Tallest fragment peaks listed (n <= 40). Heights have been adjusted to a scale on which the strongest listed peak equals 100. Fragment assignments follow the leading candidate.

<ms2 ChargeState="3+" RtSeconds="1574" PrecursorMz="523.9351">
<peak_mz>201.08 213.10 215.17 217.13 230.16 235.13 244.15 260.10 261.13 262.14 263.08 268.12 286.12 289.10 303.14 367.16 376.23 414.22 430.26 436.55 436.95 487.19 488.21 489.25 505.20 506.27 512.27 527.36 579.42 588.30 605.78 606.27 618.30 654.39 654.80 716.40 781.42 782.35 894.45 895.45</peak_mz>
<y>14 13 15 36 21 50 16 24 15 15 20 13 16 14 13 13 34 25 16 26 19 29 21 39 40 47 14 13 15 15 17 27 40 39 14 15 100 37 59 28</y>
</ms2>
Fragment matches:
289.10 y2
376.23 y3
489.25 y4
618.30 y5
781.42 y6
894.45 y7
512.27 y8^2+
606.27 y10^2+
654.39 y11^2+
263.08 b2
235.13 a2
782.35 y6 isotope
895.45 y7 isotope
Peptide: FDPSTKIYEISNR 99%
Modified residues: none; Chemical formula: C70H108N18O23; Monoisotopic mass: 1568.7835 Da; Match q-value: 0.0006; Protein: Exosome complex component 10 (EXOSC10, Q01780); Precursor neutral mass: 1568.783 Da; Order taken from the database: F1-D2, S4-T5, N12-R13

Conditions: Taxon: Homo sapiens. Proteolytic enzyme: trypsin. Instrument used: LTQ Orbitrap. Fragmentation used: HCD. Fragments were measured at unit resolution, so match them within 0.5 m/z.